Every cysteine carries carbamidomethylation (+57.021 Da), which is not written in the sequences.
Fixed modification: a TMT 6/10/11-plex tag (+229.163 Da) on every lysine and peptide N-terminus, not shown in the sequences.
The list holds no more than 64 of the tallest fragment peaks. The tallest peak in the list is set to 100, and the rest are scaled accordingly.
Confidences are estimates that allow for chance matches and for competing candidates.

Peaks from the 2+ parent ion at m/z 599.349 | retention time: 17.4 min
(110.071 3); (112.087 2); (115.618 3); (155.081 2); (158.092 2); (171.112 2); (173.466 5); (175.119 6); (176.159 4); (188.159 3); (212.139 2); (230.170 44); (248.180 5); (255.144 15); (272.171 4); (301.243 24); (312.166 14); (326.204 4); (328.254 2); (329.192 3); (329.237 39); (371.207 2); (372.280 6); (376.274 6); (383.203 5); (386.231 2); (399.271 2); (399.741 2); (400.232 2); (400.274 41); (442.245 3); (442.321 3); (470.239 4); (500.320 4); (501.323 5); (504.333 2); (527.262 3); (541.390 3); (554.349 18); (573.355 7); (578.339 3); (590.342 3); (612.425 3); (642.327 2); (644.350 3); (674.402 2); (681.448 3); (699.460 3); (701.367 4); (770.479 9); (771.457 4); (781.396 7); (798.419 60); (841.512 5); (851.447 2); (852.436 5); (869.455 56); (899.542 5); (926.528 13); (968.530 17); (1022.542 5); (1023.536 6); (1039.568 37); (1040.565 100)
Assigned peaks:
798.419,y8
869.455,y9
230.170,intact tag
400.274,b2
329.237,b1
301.243,a1
554.349,b4
255.144,y2-NH3
312.166,y3-NH3
926.528,b8
781.396,y8-NH3
175.119,y1
372.280,a2
383.203,y4-NH3
852.436,y9-NH3
701.367,y7
470.239,int(PGPFA)
272.171,y2
329.192,y3
644.350,y6
527.262,int(PGPFAG)
590.342,parent-H2O²⁺
400.232,y4
112.087,R-NH3 immonium
155.081,int(PG)
158.092,y1-NH3
Proposed sequence: VAPGPFAGPR
Certainty: 99%
Modified residues: only the fixed ones; Elemental formula: C53[13C]4H89N14[15N]O13; Theoretical neutral mass: 1196.6869 Da; Share of listed intensity explained: 58%

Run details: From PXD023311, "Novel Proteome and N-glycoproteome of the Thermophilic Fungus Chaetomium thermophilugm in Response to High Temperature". The sample was taken from Thermochaetoides thermophila. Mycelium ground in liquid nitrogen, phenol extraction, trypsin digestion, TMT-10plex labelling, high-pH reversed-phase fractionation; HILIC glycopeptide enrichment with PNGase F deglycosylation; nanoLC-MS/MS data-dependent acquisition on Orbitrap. Conditions of this sample: strain: CGMCC 3.17990; material: mycelium; medium: CCM medium; time: 3 days growth; temperature: 30, 50 and 55 °C mixed in one TMT set; fraction: 8. Protein cleavage by trypsin. Which instrument and fragmentation? Q Exactive Plus and HCD.